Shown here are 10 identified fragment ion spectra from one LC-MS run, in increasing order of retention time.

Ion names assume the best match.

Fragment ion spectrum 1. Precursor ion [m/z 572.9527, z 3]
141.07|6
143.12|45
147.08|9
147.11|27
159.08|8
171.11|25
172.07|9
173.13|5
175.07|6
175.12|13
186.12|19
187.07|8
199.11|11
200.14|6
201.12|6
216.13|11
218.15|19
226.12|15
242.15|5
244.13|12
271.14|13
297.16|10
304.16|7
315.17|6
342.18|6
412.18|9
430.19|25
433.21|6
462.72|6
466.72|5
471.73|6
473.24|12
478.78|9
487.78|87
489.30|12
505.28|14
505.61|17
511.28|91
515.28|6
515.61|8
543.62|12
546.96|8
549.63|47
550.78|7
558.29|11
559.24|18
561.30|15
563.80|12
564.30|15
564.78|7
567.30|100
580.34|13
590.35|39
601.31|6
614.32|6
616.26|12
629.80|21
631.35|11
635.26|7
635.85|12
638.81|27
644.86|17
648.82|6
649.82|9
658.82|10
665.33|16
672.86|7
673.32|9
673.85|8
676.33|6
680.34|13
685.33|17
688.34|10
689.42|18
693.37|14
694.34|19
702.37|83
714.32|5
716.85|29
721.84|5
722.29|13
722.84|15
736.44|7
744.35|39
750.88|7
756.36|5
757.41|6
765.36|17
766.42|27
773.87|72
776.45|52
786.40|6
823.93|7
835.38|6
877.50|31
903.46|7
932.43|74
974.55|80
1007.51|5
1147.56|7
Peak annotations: 175.12 -> y1, 304.16 -> y2, 433.21 -> y3, 635.26 -> y5, 722.29 -> y6, 835.38 -> y7, 932.43 -> y8, 466.72 -> y8²⁺, 1147.56 -> y10, 638.81 -> y11²⁺, 688.34 -> y12²⁺, 716.85 -> y13²⁺, 773.87 -> y14²⁺, 171.11 -> b2, 342.18 -> b4, 629.80 -> y11-H2O²⁺, 765.36 -> y14-NH3²⁺, 143.12 -> a2, 271.14 -> int VNG
Matches:
* AVNGVESKPLSSDEER (prob. 0.99)
Probable second peptide in the scan: ADKDEGKPTSVTSALAK, charge 3, m/z 573.31; its peaks: 147.11 -> y1, 187.07 -> b2, 218.15 -> y2, 315.17 -> b3, 430.19 -> b4, 489.30 -> y5, 559.24 -> b5, 590.35 -> y6, 616.26 -> b6, 689.42 -> y7, 744.35 -> b7, 776.45 -> y8, 877.50 -> y9, 974.55 -> y10

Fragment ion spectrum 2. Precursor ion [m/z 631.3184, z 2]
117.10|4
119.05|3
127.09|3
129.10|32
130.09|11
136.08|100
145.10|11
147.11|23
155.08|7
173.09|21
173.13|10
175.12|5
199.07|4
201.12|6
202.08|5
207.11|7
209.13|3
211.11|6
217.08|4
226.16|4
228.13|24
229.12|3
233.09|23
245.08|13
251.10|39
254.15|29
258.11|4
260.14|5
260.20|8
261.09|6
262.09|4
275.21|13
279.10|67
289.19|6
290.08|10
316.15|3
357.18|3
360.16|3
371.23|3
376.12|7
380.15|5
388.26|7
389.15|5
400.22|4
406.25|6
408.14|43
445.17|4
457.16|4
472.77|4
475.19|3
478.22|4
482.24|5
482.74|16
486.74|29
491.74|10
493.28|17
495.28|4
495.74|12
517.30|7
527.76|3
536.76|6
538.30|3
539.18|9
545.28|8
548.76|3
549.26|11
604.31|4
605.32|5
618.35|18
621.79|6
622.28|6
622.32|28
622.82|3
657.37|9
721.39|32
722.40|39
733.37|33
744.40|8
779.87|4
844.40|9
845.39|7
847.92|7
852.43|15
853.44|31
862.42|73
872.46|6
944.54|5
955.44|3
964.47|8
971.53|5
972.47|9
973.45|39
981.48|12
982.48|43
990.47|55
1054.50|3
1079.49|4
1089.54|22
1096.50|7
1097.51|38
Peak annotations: 147.11 -> y1, 260.20 -> y2, 388.26 -> y3, 517.30 -> y4, 618.35 -> y5, 733.37 -> y6, 862.42 -> y7, 990.47 -> y8, 495.74 -> y8²⁺, 1089.54 -> y9, 545.28 -> y9²⁺, 173.09 -> b2, 400.22 -> b4, 129.10 -> y1-H2O, 130.09 -> y1-NH3, 371.23 -> y3-NH3, 844.40 -> y7-H2O, 845.39 -> y7-NH3, 972.47 -> y8-H2O, 973.45 -> y8-NH3, 486.74 -> y8-H2O²⁺, 536.76 -> y9-NH3²⁺, 155.08 -> b2-H2O, 254.15 -> b3-H2O, 1097.51 -> b10-H2O, 145.10 -> a2, 357.18 -> int VQE
Matches:
* ATVQEDTEQLK (prob. 0.99)
Probable second peptide in the scan: YDEMVESMKK, charge 2, m/z 630.29; its peaks: 275.21 -> y2, 279.10 -> b2, 406.25 -> y3, 408.14 -> b3, 493.28 -> y4, 539.18 -> b4, 622.32 -> y5, 721.39 -> y6, 852.43 -> y7, 981.48 -> y8, 1096.50 -> y9

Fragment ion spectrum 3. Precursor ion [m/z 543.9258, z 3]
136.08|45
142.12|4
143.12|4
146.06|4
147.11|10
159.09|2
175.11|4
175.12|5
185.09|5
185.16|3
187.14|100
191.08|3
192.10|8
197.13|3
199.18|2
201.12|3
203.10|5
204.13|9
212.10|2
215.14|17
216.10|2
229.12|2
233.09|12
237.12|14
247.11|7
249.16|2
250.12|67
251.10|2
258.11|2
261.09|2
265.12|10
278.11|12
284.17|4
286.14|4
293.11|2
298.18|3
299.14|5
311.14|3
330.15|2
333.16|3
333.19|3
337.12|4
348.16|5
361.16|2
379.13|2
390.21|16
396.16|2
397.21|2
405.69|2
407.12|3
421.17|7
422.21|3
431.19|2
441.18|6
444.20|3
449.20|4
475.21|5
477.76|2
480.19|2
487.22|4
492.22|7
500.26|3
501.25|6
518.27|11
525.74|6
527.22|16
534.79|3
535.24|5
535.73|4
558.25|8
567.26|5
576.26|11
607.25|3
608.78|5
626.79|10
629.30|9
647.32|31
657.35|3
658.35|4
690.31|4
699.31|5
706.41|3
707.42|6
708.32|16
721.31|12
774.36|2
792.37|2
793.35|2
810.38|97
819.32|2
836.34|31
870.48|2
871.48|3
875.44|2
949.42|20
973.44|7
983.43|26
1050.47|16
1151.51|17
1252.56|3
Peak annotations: 147.11 -> y1, 284.17 -> y2, 444.20 -> y3, 558.25 -> y4, 721.31 -> y5, 361.16 -> y5²⁺, 836.34 -> y6, 949.42 -> y7, 475.21 -> y7²⁺, 1050.47 -> y8, 525.74 -> y8²⁺, 1151.51 -> y9, 576.26 -> y9²⁺, 1252.56 -> y10, 626.79 -> y10²⁺, 708.32 -> y11²⁺, 215.14 -> b2, 819.32 -> y6-NH3, 567.26 -> y9-H2O²⁺, 699.31 -> y11-H2O²⁺, 197.13 -> b2-H2O, 187.14 -> a2, 136.08 -> imm Y
Matches:
* TIYTTTLDYNC(+57.02)HK (prob. 0.99)
Probable second peptide in the scan: NYYEQWGK, charge 2, m/z 544.25; its peaks: 204.13 -> y2, 278.11 -> b2, 390.21 -> y3, 441.18 -> b3, 518.27 -> y4, 647.32 -> y5, 810.38 -> y6, 973.44 -> y7

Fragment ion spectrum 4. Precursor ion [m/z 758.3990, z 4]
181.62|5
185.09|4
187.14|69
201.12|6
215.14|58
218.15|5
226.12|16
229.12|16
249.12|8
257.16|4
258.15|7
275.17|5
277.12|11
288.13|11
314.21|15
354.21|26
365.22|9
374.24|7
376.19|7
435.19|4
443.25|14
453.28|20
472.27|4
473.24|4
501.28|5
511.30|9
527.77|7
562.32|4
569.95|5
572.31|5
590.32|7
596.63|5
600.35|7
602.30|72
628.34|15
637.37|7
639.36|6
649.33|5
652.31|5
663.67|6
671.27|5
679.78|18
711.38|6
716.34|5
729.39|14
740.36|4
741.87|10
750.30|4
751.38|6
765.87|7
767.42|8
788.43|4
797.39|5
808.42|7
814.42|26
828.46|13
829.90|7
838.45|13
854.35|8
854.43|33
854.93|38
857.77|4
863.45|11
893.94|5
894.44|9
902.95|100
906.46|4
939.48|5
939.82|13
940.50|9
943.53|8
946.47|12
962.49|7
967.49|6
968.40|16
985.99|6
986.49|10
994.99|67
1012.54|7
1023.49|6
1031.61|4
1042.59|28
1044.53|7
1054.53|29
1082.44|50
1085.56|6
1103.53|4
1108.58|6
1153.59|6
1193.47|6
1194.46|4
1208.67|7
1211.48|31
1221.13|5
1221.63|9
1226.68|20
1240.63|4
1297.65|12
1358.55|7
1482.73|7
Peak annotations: 275.17 -> y2, 374.24 -> y3, 511.30 -> y4, 639.36 -> y5, 767.42 -> y6, 838.45 -> y7, 967.49 -> y8, 1054.53 -> y9, 527.77 -> y9²⁺, 1153.59 -> y10, 1240.63 -> y11, 1297.65 -> y12, 649.33 -> y12²⁺, 1482.73 -> y14, 741.87 -> y14²⁺, 854.43 -> y16²⁺, 569.95 -> y16³⁺, 902.95 -> y17²⁺, 602.30 -> y17³⁺, 946.47 -> y18²⁺, 994.99 -> y19²⁺, 663.67 -> y19³⁺, 1044.53 -> y20²⁺, 1108.58 -> y21²⁺, 1221.13 -> y23²⁺, 814.42 -> y23³⁺, 863.45 -> y24³⁺, 906.46 -> y25³⁺, 215.14 -> b2, 314.21 -> b3, 443.25 -> b4, 590.32 -> b5, 943.53 -> b8, 472.27 -> b8²⁺, 1042.59 -> b9, 1226.68 -> b11, 257.16 -> y2-H2O, 258.15 -> y2-NH3, 797.39 -> y15-NH3²⁺, 893.94 -> y17-H2O²⁺, 894.44 -> y17-NH3²⁺, 985.99 -> y19-H2O²⁺, 986.49 -> y19-NH3²⁺, 572.31 -> b5-H2O, 1208.67 -> b11-H2O, 187.14 -> a2, 562.32 -> a5, 185.09 -> int PS, 201.12 -> int VE-CO, 226.12 -> int PQ, 229.12 -> int VE, 249.12 -> int EF-CO, 277.12 -> int EF, 354.21 -> int PQK, 376.19 -> int VEF, 453.28 -> int PQKV, 473.24 -> int VEFP, 501.28 -> int FPQK, 637.37 -> int PQKVPS, 854.93 -> y16²⁺+i, 1221.63 -> y23²⁺+i
Matches:
* TLVEFPQKVPSPPQGQGSVSEAQQHVQK (prob. 0.99)

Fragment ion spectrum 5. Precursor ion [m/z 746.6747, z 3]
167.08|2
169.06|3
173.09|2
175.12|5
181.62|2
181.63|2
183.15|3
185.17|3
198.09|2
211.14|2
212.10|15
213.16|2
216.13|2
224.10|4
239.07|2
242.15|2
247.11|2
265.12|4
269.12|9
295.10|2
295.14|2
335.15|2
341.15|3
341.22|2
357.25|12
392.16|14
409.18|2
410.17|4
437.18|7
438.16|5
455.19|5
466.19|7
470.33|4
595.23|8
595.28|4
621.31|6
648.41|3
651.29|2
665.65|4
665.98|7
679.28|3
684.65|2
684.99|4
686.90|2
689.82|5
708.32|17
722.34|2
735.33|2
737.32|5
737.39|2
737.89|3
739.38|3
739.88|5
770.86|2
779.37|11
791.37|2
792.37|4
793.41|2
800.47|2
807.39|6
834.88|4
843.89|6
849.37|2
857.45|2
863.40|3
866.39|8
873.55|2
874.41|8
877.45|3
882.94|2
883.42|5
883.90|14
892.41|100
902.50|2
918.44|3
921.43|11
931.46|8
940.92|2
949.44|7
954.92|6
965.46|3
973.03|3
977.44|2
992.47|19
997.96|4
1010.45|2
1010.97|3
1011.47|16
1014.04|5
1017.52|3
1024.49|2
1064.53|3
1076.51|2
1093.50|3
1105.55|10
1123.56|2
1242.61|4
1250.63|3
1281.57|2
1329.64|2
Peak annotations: 175.12 -> y1, 335.15 -> y2, 466.19 -> y3, 595.23 -> y4, 708.32 -> y5, 807.39 -> y6, 921.43 -> y7, 992.47 -> y8, 1105.55 -> y9, 1242.61 -> y10, 1329.64 -> y11, 722.34 -> y12²⁺, 779.37 -> y13²⁺, 843.89 -> y14²⁺, 892.41 -> y15²⁺, 949.44 -> y16²⁺, 997.96 -> y17²⁺, 665.65 -> y17³⁺, 684.65 -> y18³⁺, 341.15 -> b4, 455.19 -> b5, 770.86 -> y13-NH3²⁺, 834.88 -> y14-H2O²⁺, 883.42 -> y15-H2O²⁺, 883.90 -> y15-NH3²⁺, 940.92 -> y16-NH3²⁺, 169.06 -> b2-H2O, 437.18 -> b5-H2O, 438.16 -> b5-NH3, 185.17 -> int VL-CO, 212.10 -> int PN, 213.16 -> int VL, 269.12 -> int GPN, 679.28 -> int PENNSH, 665.98 -> y17³⁺+i, 684.99 -> y18³⁺+i
Matches:
* EGGPNPENNSHLANVLEMC(+57.02)R (prob. 0.99)
Probable second peptide in the scan: QLSVVVPSYNEEK, charge 2, m/z 746.39; its peaks: 242.15 -> b2, 866.39 -> y7, 965.46 -> y8, 1064.53 -> y9, 1250.63 -> y11

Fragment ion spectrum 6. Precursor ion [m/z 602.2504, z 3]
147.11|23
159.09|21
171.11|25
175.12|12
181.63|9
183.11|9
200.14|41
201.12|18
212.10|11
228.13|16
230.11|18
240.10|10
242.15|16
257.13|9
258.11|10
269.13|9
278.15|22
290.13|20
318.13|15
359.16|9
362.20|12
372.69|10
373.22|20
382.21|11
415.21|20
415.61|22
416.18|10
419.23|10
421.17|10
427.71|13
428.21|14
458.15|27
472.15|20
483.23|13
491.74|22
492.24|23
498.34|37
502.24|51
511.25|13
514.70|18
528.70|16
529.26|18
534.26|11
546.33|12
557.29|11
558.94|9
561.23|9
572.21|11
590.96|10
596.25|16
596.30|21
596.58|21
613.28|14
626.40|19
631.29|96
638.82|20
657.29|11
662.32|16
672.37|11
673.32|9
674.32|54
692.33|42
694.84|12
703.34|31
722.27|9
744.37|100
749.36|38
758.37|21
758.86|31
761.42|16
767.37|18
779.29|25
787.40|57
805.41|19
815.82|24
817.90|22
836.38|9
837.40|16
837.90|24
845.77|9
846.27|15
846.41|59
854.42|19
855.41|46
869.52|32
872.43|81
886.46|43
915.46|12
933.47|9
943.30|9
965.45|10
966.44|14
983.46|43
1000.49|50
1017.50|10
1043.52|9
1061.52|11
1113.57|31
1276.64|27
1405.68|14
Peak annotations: 175.12 -> y1, 749.36 -> y6, 836.38 -> y7, 965.45 -> y8, 483.23 -> y8²⁺, 596.25 -> p-H2O³⁺, 596.58 -> p-NH3³⁺
Matches:
* SC(+57.02)QMEFGESIMSENR (prob. 0.90)
Probable second peptide in the scan: LGTQEYLQQLESHMK, charge 3, m/z 602.30; its peaks: 147.11 -> y1, 171.11 -> b2, 278.15 -> y2, 415.21 -> y3, 502.24 -> y4, 529.26 -> b5, 631.29 -> y5, 692.33 -> b6, 744.37 -> y6, 805.41 -> b7, 872.43 -> y7, 933.47 -> b8, 1000.49 -> y8, 1113.57 -> y9, 1276.64 -> y10, 1405.68 -> y11

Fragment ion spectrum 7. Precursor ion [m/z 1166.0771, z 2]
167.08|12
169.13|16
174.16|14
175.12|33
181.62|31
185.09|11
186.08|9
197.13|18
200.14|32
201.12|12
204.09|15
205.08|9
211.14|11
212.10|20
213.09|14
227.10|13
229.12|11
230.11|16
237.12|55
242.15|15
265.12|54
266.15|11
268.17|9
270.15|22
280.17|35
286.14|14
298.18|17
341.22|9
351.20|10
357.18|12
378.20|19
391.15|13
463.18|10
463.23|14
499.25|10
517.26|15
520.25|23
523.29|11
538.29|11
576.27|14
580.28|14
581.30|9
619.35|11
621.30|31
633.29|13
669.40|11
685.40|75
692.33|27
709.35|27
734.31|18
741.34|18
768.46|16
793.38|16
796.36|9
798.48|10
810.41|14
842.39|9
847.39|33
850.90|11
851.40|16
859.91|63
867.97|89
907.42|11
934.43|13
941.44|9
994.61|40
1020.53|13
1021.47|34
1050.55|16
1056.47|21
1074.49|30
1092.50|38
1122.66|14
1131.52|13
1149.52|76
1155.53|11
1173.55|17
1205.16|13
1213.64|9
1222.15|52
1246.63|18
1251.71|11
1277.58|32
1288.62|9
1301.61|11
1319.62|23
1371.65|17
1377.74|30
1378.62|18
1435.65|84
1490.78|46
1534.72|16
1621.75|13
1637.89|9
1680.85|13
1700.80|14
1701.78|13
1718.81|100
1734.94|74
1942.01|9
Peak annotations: 205.08 -> y2, 391.15 -> y4, 1680.85 -> y16, 265.12 -> b2, 378.20 -> b3, 1173.55 -> b10, 576.27 -> b5-H2O, 633.29 -> b6-H2O, 1056.47 -> b9-H2O, 1155.53 -> b10-H2O, 237.12 -> a2
Matches:
* TYLSEGPYYVKPVATTAVEGAD (prob. 0.90)
Probable second peptide in the scan: NIPGFSSSGNISSAPVTYPSVGTQGANNTATGSNSR, charge 3, m/z 1166.56; its peaks: 175.12 -> y1, 463.23 -> y4, 520.25 -> y5, 621.30 -> y6, 692.33 -> y7, 793.38 -> y8, 847.39 -> b9, 907.42 -> y9, 1021.47 -> y10, 1092.50 -> y11, 1149.52 -> y12, 1277.58 -> y13, 1319.62 -> b14, 1435.65 -> y15, 1534.72 -> y16, 1621.75 -> y17, 1718.81 -> y18

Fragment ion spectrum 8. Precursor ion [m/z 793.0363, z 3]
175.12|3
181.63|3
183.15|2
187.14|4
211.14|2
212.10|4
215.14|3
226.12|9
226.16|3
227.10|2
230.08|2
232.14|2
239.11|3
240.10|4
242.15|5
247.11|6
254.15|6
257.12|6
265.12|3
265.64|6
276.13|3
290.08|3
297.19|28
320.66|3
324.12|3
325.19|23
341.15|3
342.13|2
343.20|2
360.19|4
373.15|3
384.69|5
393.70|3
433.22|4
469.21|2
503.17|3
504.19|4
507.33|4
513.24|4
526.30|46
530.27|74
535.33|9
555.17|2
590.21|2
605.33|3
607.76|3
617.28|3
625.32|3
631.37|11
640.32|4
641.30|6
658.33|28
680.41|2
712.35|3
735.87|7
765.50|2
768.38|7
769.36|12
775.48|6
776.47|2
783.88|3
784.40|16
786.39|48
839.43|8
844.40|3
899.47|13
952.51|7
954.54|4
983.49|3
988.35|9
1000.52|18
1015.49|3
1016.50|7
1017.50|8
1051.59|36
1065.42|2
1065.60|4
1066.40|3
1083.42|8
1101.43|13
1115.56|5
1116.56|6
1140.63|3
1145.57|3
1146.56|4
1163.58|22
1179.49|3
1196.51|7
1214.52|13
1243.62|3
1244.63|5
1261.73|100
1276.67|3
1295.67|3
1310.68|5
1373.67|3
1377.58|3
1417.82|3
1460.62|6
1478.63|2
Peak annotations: 175.12 -> y1, 232.14 -> y2, 433.22 -> y4, 530.27 -> y5, 265.64 -> y5²⁺, 658.33 -> y6, 786.39 -> y7, 393.70 -> y7²⁺, 899.47 -> y8, 1000.52 -> y9, 1163.58 -> y10, 1276.67 -> y11, 503.17 -> b5, 590.21 -> b6, 988.35 -> b10, 1101.43 -> b11, 1214.52 -> b12, 1377.58 -> b13, 1478.63 -> b14, 513.24 -> y5-NH3, 257.12 -> y5-NH3²⁺, 640.32 -> y6-H2O, 641.30 -> y6-NH3, 320.66 -> y6-H2O²⁺, 769.36 -> y7-NH3, 384.69 -> y7-H2O²⁺, 983.49 -> y9-NH3, 1145.57 -> y10-H2O, 1146.56 -> y10-NH3, 1083.42 -> b11-H2O, 1196.51 -> b12-H2O, 1460.62 -> b14-H2O, 187.14 -> int TI-CO, 215.14 -> int TI, 227.10 -> int PE, 230.08 -> int DN, 242.15 -> int IQ, 247.11 -> int YT-H2O, 265.12 -> int YT, 324.12 -> int PED-H2O, 342.13 -> int PED, 343.20 -> int TIQ
Matches:
* GTDNDSGPEDLIYTIQQPSNGR (prob. 0.99)
Probable second peptide in the scan: APGVPLPPEIQLAQR, charge 2, m/z 793.46; its peaks: 226.12 -> b3, 325.19 -> b4, 535.33 -> b6, 954.54 -> y8, 1051.59 -> y9, 1261.73 -> y11, 1417.82 -> y13

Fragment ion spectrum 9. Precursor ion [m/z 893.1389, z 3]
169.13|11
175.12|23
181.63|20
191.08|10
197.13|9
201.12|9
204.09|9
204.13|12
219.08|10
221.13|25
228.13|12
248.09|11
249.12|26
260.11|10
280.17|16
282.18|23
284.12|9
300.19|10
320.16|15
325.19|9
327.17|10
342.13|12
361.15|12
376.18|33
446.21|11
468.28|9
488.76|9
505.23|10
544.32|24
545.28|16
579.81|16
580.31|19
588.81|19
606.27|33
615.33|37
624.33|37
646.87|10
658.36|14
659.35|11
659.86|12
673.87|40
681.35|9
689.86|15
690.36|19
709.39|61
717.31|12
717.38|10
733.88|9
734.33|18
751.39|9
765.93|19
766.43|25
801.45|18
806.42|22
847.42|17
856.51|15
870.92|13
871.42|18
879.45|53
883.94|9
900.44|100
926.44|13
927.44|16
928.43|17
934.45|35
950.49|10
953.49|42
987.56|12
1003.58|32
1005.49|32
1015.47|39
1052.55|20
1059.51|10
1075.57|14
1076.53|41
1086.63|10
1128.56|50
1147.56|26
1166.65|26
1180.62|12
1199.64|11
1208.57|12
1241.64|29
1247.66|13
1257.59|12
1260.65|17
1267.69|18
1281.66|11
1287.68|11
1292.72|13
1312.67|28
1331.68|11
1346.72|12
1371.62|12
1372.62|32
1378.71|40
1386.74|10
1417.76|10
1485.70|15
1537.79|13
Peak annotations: 248.09 -> y2, 376.18 -> y3, 505.23 -> y4, 606.27 -> y5, 734.33 -> y6, 847.42 -> y7, 934.45 -> y8, 1005.49 -> y9, 1076.53 -> y10, 1147.56 -> y11, 1260.65 -> y12, 1331.68 -> y13, 260.11 -> b2, 751.39 -> b7, 879.45 -> b8, 488.76 -> b9²⁺, 1075.57 -> b10, 588.81 -> b11²⁺, 1247.66 -> b12, 624.33 -> b12²⁺, 1346.72 -> b13, 673.87 -> b13²⁺, 1417.76 -> b14, 709.39 -> b14²⁺, 765.93 -> b15²⁺, 801.45 -> b16²⁺, 717.31 -> y6-NH3, 1059.51 -> y10-NH3, 579.81 -> b11-H2O²⁺, 615.33 -> b12-H2O²⁺, 325.19 -> int QPV, 468.28 -> int PVTAV, 580.31 -> b11-H2O²⁺+i, 766.43 -> b15²⁺+i
Matches:
* MQLHGIAQPVTAVALAAASLQTEKDN (prob. 0.99)

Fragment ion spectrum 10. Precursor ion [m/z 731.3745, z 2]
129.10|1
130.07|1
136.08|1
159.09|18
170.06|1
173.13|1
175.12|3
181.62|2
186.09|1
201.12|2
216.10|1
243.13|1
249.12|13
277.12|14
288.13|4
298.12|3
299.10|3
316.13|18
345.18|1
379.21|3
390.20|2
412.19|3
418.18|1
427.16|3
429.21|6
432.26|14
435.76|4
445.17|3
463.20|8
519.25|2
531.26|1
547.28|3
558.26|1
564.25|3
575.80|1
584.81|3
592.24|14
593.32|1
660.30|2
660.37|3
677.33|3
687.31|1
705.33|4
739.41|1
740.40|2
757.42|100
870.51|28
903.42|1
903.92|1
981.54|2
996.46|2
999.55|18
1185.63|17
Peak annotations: 175.12 -> y1, 432.26 -> y4, 547.28 -> y5, 660.37 -> y6, 757.42 -> y7, 379.21 -> y7²⁺, 870.51 -> y8, 435.76 -> y8²⁺, 999.55 -> y9, 1185.63 -> y10, 593.32 -> y10²⁺, 277.12 -> b2, 463.20 -> b3, 592.24 -> b4, 705.33 -> b5, 739.41 -> y7-H2O, 740.40 -> y7-NH3, 981.54 -> y9-H2O, 584.81 -> y10-NH3²⁺, 687.31 -> b5-H2O, 249.12 -> a2, 564.25 -> a4, 677.33 -> a5, 173.13 -> int SL-CO, 201.12 -> int SL, 243.13 -> int EL, 288.13 -> int EW-CO, 298.12 -> int EW-H2O, 316.13 -> int EW, 427.16 -> int EWE-H2O, 429.21 -> int WEL, 445.17 -> int EWE, 558.26 -> int EWEL, 159.09 -> imm W
Matches:
* FEWELPLDGSLR (prob. 0.99)

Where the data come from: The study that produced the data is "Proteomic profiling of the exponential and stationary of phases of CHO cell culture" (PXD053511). organism=Cricetulus griseus. A non-antibody-producing CHO-K1GS cell line was grown in shake flasks to compare the proteome of exponential and stationary growth phases. Cells were harvested at 96 h (exponential, n = 4 flasks) and at 168 h (stationary, n = 4 flasks) after seeding. Recorded for this sample: strain: CHO-K1GS (non-antibody producing); material: cell pellet; medium: CD FortiCHO with 4 mM L-glutamine; treatment: cycloheximide before harvest; dose: 100 µg/ml for 5 min; time: 96 h (exponential phase). Proteolysis: trypsin. These are HCD spectra acquired on Orbitrap Eclipse.